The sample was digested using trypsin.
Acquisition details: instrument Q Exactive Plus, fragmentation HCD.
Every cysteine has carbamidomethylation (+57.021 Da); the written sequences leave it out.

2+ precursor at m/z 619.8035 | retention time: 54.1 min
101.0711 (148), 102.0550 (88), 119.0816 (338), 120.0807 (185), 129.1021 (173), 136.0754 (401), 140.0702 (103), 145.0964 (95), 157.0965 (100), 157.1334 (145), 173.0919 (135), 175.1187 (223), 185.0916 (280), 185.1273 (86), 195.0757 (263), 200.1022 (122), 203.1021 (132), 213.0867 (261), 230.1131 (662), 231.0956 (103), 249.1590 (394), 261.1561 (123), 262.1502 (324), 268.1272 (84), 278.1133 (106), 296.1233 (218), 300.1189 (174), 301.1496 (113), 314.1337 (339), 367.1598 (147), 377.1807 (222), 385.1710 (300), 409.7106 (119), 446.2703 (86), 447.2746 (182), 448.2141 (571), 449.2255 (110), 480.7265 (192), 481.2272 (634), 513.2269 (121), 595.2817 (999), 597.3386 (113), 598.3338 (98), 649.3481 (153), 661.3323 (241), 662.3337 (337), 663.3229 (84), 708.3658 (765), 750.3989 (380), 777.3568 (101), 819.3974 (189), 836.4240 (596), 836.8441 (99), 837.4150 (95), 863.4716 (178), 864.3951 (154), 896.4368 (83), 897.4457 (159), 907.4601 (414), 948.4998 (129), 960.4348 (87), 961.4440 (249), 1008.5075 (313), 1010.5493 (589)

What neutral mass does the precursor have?
1237.592 Da, i.e. (m/z − 1.00728) × 2.

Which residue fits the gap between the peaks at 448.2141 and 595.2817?
A difference of 147.0676 is observed; it matches phenylalanine (F), residue mass 147.0684.

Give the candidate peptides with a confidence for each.
ETTAQLFGESR, 0.99

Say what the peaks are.
y5 (595.2817) | y6 (708.3658) | y7 (836.4240) | y4 (448.2141) | y8 (907.4601) | b3-H2O (314.1337) | y2 (262.1502) | y9 (1008.5075) | b4-H2O (385.1710) | b2-H2O (213.0867) | y1 (175.1187) | y7-NH3 (819.3974) | immonium F (120.0807) | immonium Q (101.0711) | int. TA (173.0919) | a2 (203.1021) | int. AQ (200.1022) | b5-H2O (513.2269) | y7-H2O++ (409.7106) | int. TAQ (301.1496) | b2 (231.0956) | int. TA-CO (145.0964) | a1 (102.0550) | b9-NH3 (960.4348)

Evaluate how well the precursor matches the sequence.
By calculation the m/z is 619.8042, which means an error of -1.2 ppm.

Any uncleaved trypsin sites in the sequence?
None.